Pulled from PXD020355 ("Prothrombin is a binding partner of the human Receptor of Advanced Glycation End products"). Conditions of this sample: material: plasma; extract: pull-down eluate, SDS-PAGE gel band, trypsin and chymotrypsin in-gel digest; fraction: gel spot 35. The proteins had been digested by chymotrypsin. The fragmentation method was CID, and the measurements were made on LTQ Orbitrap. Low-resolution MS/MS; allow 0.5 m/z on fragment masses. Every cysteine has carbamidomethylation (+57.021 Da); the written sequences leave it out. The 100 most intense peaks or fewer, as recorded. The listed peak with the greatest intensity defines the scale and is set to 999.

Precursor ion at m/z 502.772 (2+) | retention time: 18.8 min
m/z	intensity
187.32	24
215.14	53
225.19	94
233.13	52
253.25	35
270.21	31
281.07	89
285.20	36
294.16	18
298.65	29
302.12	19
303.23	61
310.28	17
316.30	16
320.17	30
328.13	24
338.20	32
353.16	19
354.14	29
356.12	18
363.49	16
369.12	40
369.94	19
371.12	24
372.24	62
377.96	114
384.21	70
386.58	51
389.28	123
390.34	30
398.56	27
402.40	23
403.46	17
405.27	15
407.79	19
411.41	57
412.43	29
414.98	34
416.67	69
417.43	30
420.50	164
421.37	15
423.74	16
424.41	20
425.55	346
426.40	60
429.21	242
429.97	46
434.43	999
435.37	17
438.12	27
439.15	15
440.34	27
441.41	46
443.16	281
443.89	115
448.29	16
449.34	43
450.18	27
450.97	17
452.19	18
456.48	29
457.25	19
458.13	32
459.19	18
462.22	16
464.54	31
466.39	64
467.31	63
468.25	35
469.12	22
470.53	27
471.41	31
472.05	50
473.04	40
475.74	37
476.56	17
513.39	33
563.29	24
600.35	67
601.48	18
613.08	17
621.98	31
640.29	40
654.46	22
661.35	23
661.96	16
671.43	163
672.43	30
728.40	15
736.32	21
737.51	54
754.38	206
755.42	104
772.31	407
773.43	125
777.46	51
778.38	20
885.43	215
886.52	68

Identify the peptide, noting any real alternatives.
1) NLRESATIT | near certain

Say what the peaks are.
y2-H2O (215.14), y2 (233.13), b3 (384.21), y7²⁺ (389.28), b8-H2O²⁺ (434.43), b8²⁺ (443.16), b4 (513.39), b5 (600.35), b5 13C (601.48), b6 (671.43), b6 13C (672.43), b7-H2O (754.38), b7 (772.31), b7 13C (773.43), y7 (777.46), y7 13C (778.38), b8 (885.43), b8 13C (886.52)

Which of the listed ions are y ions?
y2 and y7.